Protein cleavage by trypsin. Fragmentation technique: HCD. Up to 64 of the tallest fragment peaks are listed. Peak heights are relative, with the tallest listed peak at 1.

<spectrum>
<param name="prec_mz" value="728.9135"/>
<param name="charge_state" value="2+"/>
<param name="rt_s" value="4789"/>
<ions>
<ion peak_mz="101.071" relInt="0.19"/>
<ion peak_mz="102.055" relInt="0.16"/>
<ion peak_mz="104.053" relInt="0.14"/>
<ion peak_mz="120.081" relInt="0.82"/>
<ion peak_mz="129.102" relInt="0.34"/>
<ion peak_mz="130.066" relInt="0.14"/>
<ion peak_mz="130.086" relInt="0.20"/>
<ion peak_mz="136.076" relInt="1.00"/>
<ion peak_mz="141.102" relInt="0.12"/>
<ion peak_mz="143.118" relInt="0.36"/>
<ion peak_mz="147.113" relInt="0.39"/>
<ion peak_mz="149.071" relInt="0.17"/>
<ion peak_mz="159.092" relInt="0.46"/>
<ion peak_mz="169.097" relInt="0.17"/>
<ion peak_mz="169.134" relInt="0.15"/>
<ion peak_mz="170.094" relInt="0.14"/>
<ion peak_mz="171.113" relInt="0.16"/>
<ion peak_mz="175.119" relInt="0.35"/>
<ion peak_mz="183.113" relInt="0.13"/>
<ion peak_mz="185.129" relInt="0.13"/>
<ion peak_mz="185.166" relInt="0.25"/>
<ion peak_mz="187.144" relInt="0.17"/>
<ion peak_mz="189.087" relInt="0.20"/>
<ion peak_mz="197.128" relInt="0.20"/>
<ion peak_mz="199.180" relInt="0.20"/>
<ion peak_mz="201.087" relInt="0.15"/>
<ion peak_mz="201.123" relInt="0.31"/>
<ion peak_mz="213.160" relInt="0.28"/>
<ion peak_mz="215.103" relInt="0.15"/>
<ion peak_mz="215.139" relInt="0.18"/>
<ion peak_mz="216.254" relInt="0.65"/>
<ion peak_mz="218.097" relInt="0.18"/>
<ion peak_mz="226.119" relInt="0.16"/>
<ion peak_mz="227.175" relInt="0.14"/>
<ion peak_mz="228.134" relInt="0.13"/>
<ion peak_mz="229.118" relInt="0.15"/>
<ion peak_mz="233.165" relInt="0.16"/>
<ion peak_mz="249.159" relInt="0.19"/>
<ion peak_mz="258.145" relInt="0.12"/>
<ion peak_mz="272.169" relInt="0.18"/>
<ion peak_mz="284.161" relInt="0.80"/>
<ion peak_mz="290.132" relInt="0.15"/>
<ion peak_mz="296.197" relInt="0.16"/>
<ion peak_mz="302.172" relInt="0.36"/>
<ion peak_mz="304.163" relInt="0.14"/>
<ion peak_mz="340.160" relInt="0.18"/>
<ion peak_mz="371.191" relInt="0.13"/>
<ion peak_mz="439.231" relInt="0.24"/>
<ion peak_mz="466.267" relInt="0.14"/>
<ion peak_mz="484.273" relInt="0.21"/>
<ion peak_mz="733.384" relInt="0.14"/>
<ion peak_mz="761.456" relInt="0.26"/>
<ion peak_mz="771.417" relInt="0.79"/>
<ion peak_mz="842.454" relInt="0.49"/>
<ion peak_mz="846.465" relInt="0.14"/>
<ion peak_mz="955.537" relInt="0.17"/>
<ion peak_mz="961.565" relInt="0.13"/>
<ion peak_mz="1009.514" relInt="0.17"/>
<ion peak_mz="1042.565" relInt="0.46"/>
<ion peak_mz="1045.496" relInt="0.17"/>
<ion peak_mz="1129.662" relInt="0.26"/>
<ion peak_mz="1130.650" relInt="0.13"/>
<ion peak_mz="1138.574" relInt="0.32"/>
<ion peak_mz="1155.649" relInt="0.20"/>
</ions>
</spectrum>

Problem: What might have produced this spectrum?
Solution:
1. STILSLAPQNVWK, 99%

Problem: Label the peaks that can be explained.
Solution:
101.071	Q immonium
129.102	y1-18
130.086	y1-17
147.113	y1
159.092	W immonium
189.087	b2
284.161	b3-18
302.172	b3
340.160	int. PQN
439.231	int. PQNV
484.273	b5-18
771.417	y6
842.454	y7
955.537	y8
1042.565	y9
1155.649	y10

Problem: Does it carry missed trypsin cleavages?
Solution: The peptide contains none.